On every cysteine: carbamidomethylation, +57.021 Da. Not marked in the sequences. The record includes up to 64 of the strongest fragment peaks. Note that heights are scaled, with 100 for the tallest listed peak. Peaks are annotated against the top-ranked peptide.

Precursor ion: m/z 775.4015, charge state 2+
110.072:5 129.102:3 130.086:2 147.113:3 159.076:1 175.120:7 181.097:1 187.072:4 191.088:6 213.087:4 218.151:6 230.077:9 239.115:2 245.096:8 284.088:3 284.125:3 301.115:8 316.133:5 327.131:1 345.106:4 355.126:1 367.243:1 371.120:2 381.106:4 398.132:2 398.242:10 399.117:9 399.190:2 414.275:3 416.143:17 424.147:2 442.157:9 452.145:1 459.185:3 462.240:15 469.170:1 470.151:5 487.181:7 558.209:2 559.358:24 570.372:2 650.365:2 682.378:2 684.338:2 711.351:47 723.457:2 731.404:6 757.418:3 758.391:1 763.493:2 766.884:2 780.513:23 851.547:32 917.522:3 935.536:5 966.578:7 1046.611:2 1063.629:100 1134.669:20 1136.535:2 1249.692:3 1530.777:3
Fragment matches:
m/z 1063.63: y10
m/z 851.55: y8
m/z 780.51: y7
m/z 1134.67: y11
m/z 416.14: b4
m/z 230.08: internal DN
m/z 399.12: b4-NH3
m/z 301.12: b3
m/z 966.58: y9
m/z 487.18: b5
m/z 218.15: y2
m/z 470.15: b5-NH3
m/z 187.07: b2
m/z 213.09: internal PD
m/z 345.11: internal DND
m/z 129.10: y1-H2O
m/z 284.13: internal DAP
m/z 284.09: b3-NH3
m/z 414.28: y4
m/z 147.11: y1
m/z 1249.69: y12
m/z 459.19: a5
m/z 398.13: b4-H2O
m/z 130.09: y1-NH3
m/z 1046.61: y10-NH3
m/z 766.88: prec-NH3^2
m/z 682.38: y13^2
m/z 650.37: internal PDAPLR
m/z 763.49: y7-NH3
m/z 570.37: y5
m/z 1136.54: b11
m/z 367.24: internal PLR
m/z 159.08: a2
m/z 469.17: b5-H2O
Top candidate: ADNDAPDAPLRPVAK
Certainty: 0.99
Modifications: none
Monoisotopic mass: 1548.7896 Da
Mass error: -0.8 ppm
Matched intensity: 63%
Backbone bonds with an ion: 11 of 14
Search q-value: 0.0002
Source protein: Nicotinate phosphoribosyltransferase (pncB1, A0ABY3Z7S7)

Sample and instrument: Species: Streptomyces rimosus subsp. rimosus. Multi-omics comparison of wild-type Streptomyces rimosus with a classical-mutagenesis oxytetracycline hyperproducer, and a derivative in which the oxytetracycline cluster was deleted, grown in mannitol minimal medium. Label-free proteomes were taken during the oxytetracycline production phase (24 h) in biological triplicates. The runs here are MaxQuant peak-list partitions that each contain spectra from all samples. Conditions of this sample: material: cells. Proteolytic enzyme: trypsin. The instrument used was Q Exactive HF. Note that fragments of known charge are reported as if singly charged.